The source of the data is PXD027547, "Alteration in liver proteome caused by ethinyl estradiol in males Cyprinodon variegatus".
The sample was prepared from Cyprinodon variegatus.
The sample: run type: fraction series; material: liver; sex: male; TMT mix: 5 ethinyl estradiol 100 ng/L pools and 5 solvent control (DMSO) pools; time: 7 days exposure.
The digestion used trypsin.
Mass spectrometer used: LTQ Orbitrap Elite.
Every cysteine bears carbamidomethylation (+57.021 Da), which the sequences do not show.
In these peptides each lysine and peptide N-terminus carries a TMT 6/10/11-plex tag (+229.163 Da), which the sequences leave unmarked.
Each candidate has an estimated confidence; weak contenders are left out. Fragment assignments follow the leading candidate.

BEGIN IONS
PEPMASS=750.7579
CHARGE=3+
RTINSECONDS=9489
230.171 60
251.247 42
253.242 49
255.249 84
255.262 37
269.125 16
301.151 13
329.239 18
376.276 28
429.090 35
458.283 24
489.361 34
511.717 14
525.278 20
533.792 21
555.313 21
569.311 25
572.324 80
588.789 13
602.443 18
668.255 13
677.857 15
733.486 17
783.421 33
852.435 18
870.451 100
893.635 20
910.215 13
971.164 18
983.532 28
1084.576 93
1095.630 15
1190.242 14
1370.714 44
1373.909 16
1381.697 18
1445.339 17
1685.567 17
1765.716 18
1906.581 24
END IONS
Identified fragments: 230.171 -> whole tag, 301.151 -> int TAQ, 329.239 -> b1, 376.276 -> y1, 458.283 -> b2, 489.361 -> y2, 572.324 -> b3, 602.443 -> y3, 733.486 -> y4, 783.421 -> b5, 852.435 -> b6-H2O, 870.451 -> b6, 983.532 -> b7, 1084.576 -> b8, 1095.630 -> y7, 1370.714 -> b11
Ranked matches:
1. VENPNSLTAQSFMLLK (confidence 99%)
Modified residues: only the fixed ones
Calculated monoisotopic mass: 2249.2495 Da
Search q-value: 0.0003
Protein match: Ankyrin 3 (ANK3, A0A3Q2CIT4)
Position in protein: 1514-1529
Measured neutral mass: 2249.252 Da
Order taken from the database: P4-N5, Q10-S11